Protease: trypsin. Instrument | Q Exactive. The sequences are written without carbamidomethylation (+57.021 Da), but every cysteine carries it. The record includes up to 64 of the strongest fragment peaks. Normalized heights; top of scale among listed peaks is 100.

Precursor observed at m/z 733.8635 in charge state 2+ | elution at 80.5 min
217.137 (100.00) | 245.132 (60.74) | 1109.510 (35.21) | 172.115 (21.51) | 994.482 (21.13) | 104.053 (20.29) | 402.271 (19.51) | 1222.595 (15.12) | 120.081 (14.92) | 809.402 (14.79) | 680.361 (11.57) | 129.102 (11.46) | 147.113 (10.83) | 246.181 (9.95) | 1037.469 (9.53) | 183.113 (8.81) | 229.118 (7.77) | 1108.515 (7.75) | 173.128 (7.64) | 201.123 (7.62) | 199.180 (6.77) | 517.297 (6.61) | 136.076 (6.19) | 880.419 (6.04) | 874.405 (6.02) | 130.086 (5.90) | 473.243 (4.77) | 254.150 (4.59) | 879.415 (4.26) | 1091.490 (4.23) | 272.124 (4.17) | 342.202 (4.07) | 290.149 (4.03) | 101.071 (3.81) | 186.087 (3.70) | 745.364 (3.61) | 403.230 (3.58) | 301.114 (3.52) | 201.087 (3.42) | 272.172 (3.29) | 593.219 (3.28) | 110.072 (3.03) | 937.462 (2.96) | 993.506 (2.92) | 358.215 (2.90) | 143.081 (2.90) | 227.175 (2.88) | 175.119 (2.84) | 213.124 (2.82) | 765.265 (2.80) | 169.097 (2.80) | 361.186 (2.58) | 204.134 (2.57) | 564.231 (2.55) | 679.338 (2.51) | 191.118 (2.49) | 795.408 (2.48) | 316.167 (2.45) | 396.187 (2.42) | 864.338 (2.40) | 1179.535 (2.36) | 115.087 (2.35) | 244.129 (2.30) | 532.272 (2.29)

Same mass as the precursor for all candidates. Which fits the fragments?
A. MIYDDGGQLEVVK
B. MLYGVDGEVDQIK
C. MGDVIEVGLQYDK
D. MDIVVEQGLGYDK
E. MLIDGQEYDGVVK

E, peptide MLIDGQEYDGVVK.

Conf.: confident
Labelled peaks: y1 +K at 147.113, y2 +V at 246.181, y4 +GV at 402.271, y5 +D at 517.297, y6 +Y at 680.361, y7 +E at 809.402, y8 +Q at 937.462, y9 +G at 994.482, y10 +D at 1109.510, y11 +I at 1222.595, b2 +ML at 245.132, b3 +I at 358.215, b4 +D at 473.243, y1-H2O at 129.102, y1-NH3 at 130.086, y10-H2O at 1091.490, a2 at 217.137, internal-GQ at 186.087, internal-LI-CO at 199.180, internal-ID-CO at 201.123, internal-LI at 227.175, internal-ID at 229.118, internal-DGV at 272.124, internal-DGQ at 301.114, internal-LID at 342.202, Imm-Q at 101.071, Imm-M at 104.053, Imm-Y at 136.076